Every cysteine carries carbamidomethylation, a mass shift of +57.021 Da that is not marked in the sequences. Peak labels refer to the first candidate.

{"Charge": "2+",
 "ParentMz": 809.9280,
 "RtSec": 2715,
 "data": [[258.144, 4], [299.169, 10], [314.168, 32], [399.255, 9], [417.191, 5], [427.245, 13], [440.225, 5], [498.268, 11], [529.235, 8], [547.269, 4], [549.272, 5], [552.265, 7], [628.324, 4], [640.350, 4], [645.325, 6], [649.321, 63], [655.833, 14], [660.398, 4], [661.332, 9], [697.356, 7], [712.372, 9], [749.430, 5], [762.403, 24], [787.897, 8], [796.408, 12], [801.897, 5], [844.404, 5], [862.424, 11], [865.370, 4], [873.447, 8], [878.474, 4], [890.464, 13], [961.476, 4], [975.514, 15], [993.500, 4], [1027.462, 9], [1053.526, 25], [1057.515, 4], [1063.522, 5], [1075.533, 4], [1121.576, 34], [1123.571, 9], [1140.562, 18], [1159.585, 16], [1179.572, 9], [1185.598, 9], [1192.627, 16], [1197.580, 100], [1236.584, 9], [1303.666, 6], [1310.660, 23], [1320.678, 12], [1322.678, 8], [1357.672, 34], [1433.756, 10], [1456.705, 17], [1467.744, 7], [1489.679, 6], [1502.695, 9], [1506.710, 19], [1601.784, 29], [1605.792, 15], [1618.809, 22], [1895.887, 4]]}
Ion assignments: b(3) (299.169); b(5) (498.268); y(6) (660.398); y(9)-H2O (975.514); y(11) (1121.576); y(12) (1192.627); y(13)-NH3 (1303.666); y(13) (1320.678); y(14) (1433.756)
Peptide: NAIQAGADAFLTADLK (prob. 90%)
Modifications: none; Elemental formula: C71H115N19O24; Calculated mass: 1617.8362 Da; Error: +3.2 ppm; Matched intensity: 14%; Cleavages seen: 5 of 15; Observed mass: 1617.841 Da; Order not shown by the fragments: N1-A2, G6-F10, L11-K16

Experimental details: The sample material stems from Flavobacterium johnsoniae. Digestion: trypsin. Note that the instrument was timsTOF Pro.